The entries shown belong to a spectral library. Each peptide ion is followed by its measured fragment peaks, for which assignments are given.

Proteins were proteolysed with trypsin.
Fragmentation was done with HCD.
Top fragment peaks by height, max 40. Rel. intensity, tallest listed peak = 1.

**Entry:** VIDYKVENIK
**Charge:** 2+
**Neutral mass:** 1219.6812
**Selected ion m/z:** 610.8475
110.072;0.11,
120.081;0.06,
129.103;0.52 = y1-H2O,
130.087;0.14 = y1-NH3,
136.076;0.11 = Y immonium,
145.098;0.07,
147.113;0.25 = y1,
175.120;0.09,
185.166;0.23 = a2,
186.088;0.08,
213.161;0.06 = b2,
226.120;0.09,
240.098;0.05,
257.125;0.09,
260.198;0.07 = y2,
285.135;0.06,
287.099;0.07,
299.136;0.05,
309.120;0.09,
326.146;0.10,
327.130;0.08,
328.184;0.09,
344.158;0.06,
383.752;0.07,
439.231;0.06,
489.267;0.07,
602.356;0.09 = y5,
602.865;0.11,
638.401;0.11,
730.451;0.06 = y6,
766.496;1.00,
786.441;0.06,
838.358;0.15,
851.454;0.06,
879.585;0.05,
893.514;0.05 = y7,
966.614;0.12,
980.498;0.09,
1008.539;0.13 = y8,
1037.651;0.05
ID confidence: confident

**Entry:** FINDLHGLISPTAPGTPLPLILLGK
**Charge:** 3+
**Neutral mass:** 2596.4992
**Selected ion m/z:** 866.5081
120.081;0.32 = F immonium,
129.103;0.23 = y1-H2O,
136.076;0.26,
155.082;0.49 = internal-PG,
181.098;0.38,
183.150;0.24 = internal-PL-CO,
204.135;0.24 = y2,
211.145;0.27 = internal-PL,
228.135;0.18 = internal-IN,
233.166;0.31 = a2,
252.136;0.16,
256.130;0.60 = internal-PGT,
268.130;0.28,
317.220;0.19 = y3,
324.229;0.24 = internal-LPL,
421.276;0.14,
430.305;0.21 = y4,
437.313;0.20 = internal-LPLI,
523.855;0.31 = y10-H2O^2,
534.364;0.15 = internal-PLPLI,
550.397;0.14 = internal-PLILL,
600.890;0.16 = y12-H2O^2,
609.896;0.13 = y12^2,
610.398;0.13 = y12^2 iso1,
647.452;0.23 = internal-PLPLIL,
740.373;0.19 = b6,
753.526;0.89 = y7,
797.392;0.26 = b7,
882.487;0.15 = a8,
910.481;0.56 = b8,
963.665;1.00 = y9,
1023.566;0.59 = b9,
1087.619;0.33,
1092.587;0.42 = b10-H2O,
1110.599;0.41 = b10,
1121.727;0.19 = y11,
1200.774;0.15 = y12-H2O,
1218.789;0.71 = y12,
1361.733;0.15 = b13-H2O,
1379.732;0.26 = b13
ID confidence: confident

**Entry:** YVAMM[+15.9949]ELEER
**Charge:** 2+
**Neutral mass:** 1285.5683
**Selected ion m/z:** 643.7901
110.072;0.06,
120.081;0.05,
129.103;0.07,
136.076;1.00 = Y immonium,
147.113;0.07,
155.083;0.05,
159.077;0.10,
164.072;0.05,
175.091;0.05,
175.120;0.12 = y1,
181.099;0.05,
185.166;0.18,
187.145;0.07,
197.130;0.06,
213.161;0.08,
215.140;0.09,
235.145;0.64 = a2,
237.124;0.12,
244.167;0.07,
263.139;0.24 = b2,
265.119;0.23,
287.137;0.05 = y2-NH3,
298.178;0.06,
299.140;0.07,
304.162;0.09 = y2,
334.177;0.08 = b3,
360.195;0.07,
428.182;0.08,
459.258;0.06,
546.290;0.06 = y4,
675.331;0.11 = y5,
758.371;0.14 = y6-CH4SO,
822.369;0.14 = y6,
888.473;0.06,
889.411;0.14 = y7-CH4SO,
898.477;0.08,
953.411;0.06 = y7,
960.448;0.50 = y8-CH4SO,
1024.452;0.22 = y8,
1072.470;0.17
ID confidence: confident

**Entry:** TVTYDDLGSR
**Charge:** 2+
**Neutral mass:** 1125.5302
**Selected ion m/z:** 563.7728
110.072;0.38,
120.081;0.34,
127.087;0.27,
129.103;0.81,
130.087;0.36,
136.076;0.40 = Y immonium,
147.113;0.52,
155.082;0.42,
157.097;0.15,
173.129;1.00 = a2,
175.120;0.50 = y1,
183.150;0.22,
185.093;0.14,
201.124;0.27 = b2,
211.145;0.11,
237.124;0.13,
244.166;0.14,
248.162;0.19,
322.189;0.10,
405.729;0.40,
432.258;0.20 = y4,
509.248;0.29,
514.264;0.13,
547.284;0.15 = y5,
561.814;0.14,
603.313;0.09,
661.333;0.32,
662.323;0.37,
713.397;0.30,
732.357;0.11,
746.426;0.11,
774.415;0.14,
810.449;0.45,
825.377;0.17 = y7,
833.405;0.21,
875.445;0.10,
920.436;0.41,
926.423;0.59 = y8,
973.515;0.10,
1017.487;0.19
ID confidence: confident